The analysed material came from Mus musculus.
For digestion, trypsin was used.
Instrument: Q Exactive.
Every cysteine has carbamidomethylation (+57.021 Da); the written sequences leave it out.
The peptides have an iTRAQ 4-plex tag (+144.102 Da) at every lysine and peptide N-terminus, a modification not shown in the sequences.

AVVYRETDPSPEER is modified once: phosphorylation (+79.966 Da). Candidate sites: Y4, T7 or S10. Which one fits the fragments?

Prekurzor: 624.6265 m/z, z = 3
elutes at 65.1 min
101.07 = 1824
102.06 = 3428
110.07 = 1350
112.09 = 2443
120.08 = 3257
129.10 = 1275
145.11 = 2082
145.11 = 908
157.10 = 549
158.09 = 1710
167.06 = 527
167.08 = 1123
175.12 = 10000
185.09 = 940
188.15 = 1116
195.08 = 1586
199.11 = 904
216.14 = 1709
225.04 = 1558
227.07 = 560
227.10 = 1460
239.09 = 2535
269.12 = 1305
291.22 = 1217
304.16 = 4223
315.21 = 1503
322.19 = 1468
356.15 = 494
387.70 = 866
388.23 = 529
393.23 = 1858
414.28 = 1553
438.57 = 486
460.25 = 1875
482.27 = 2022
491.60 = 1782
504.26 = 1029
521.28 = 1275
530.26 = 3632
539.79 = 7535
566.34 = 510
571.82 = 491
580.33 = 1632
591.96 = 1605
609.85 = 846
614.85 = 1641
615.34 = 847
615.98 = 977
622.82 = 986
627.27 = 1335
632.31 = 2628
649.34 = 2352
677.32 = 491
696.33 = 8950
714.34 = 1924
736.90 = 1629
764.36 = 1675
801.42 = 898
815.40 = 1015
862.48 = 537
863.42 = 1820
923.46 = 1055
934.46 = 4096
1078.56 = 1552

It sits on S10: AVVYRETDPS(+79.97)PEER. b(7)²⁺ at 482.27, b(8)²⁺ at 539.79 and b(8) at 1078.56 will fit S10 but will not fit T7. Ion evidence (b(7)²⁺ at 482.27, b(8)²⁺ at 539.79 and b(8) at 1078.56) fits S10, not Y4.

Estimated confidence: 99%
Annotated peaks: imm E at 102.06 | imm R-NH3 at 112.09 | whole tag at 145.11 | y(1)-NH3 at 158.09 | y(1) at 175.12 | a(1) at 188.15 | internal-PE-CO at 199.11 | b(1) at 216.14 | internal-PE at 227.10 | y(2) at 304.16 | b(2) at 315.21 | internal-PEE at 356.15 | b(3) at 414.28 | b(7)²⁺ at 482.27 | y(4) at 530.26 | b(8)²⁺ at 539.79 | prec-H3PO4³⁺ at 591.96 | b(10)-H3PO4²⁺ at 622.82 | y(6)-H3PO4 at 696.33 | b(8) at 1078.56